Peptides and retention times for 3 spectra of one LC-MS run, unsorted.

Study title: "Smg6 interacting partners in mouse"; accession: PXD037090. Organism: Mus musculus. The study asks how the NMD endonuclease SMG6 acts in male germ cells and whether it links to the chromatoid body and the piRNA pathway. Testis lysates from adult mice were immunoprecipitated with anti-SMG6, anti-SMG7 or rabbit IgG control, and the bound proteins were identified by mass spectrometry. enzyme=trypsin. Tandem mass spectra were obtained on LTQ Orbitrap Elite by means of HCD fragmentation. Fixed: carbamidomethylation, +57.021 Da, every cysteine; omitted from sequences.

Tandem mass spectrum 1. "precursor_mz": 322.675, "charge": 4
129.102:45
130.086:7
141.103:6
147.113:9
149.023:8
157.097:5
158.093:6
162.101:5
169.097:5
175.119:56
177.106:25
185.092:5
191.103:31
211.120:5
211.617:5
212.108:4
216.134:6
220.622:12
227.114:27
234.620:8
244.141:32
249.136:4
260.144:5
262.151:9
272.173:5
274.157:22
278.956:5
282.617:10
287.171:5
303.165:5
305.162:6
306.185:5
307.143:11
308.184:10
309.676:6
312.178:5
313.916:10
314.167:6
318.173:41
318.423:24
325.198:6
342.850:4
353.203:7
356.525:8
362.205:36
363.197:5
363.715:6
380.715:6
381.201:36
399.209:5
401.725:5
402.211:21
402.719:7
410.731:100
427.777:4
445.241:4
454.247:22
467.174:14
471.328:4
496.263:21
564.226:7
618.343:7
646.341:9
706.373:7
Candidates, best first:
1. SRHSPARPSHR (99%)
Fragment assignments: 141.103 (internal-PA-CO); 157.097 (internal-SP-CO); 158.093 (y1-NH3); 169.097 (internal-PA); 175.119 (y1); 185.092 (internal-SP); 191.103 (b3²⁺); 227.114 (b2-NH3); 234.620 (b4²⁺); 244.141 (b2); 274.157 (y7³⁺); 303.165 (y8³⁺); 312.178 (y2); 318.173 (precursor-H2O⁴⁺); 318.423 (precursor-H2O⁴⁺ M+1); 325.198 (internal-PAR); 353.203 (a3); 362.205 (y6²⁺); 381.201 (b3); 399.209 (y3); 401.725 (y7-H2O²⁺); 410.731 (y7²⁺); 445.241 (b8²⁺); 454.247 (y8²⁺); 496.263 (y4); 646.341 (internal-PARPSH); 706.373 (y6-NH3)
Eluted at 6.2 min

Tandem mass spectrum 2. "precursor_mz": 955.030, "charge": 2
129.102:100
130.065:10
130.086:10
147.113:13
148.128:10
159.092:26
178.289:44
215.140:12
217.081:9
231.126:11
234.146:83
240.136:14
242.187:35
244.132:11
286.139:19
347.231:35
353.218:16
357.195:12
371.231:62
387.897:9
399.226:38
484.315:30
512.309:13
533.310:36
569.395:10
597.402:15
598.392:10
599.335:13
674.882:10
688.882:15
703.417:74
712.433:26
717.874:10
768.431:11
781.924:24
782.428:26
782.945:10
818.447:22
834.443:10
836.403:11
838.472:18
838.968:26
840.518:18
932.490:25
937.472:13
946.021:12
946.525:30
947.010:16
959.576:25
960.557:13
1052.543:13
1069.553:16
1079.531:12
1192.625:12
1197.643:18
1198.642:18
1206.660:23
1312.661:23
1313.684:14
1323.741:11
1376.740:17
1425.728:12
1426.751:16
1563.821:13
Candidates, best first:
1. IKEILDKHNN(+0.98)GIWISK (99%)
Fragment assignments: 129.102 (y1-H2O); 130.086 (y1-NH3); 147.113 (y1); 159.092 (immonium W); 234.146 (y2); 242.187 (b2); 244.132 (internal-DK); 286.139 (internal-N(+0.98)GI); 347.231 (y3); 353.218 (b3-H2O); 357.195 (internal-GIW); 371.231 (b3); 484.315 (b4); 533.310 (y4); 597.402 (b5); 688.882 (b12²⁺); 703.417 (y6); 712.433 (b6); 781.924 (b13²⁺); 782.428 (b13²⁺ M+1); 818.447 (y7); 834.443 (y14²⁺); 838.472 (b14²⁺); 838.968 (b14²⁺ M+1); 840.518 (b7); 932.490 (y8); 946.021 (precursor-H2O²⁺); 946.525 (precursor-NH3²⁺); 959.576 (b8-H2O); 960.557 (b8-NH3); 1069.553 (y9); 1197.643 (y10); 1198.642 (y10 M+1); 1206.660 (b10); 1312.661 (y11); 1376.740 (b12)
Eluted at 15.7 min

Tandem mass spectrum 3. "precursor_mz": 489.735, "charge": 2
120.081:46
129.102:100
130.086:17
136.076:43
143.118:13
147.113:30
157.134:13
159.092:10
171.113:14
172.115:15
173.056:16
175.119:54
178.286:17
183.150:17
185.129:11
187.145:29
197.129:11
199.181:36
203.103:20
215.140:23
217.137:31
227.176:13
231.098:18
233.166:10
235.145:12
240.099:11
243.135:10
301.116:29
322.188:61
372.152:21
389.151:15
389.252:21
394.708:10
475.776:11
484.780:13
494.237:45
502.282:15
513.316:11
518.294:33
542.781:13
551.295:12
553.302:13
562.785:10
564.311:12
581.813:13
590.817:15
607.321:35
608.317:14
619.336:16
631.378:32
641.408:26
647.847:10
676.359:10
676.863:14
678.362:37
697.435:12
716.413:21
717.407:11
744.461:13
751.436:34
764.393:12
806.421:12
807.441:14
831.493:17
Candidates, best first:
1. (+43.01)-EQALGDFR (90%)
Fragment assignments: 120.081 (immonium F); 173.056 (b1); 175.119 (y1); 301.116 (b2); 322.188 (y2); 372.152 (b3); 394.708 (y7-H2O²⁺); 494.237 (y4); 607.321 (y5); 678.362 (y6); 806.421 (y7)
Eluted at 19.4 min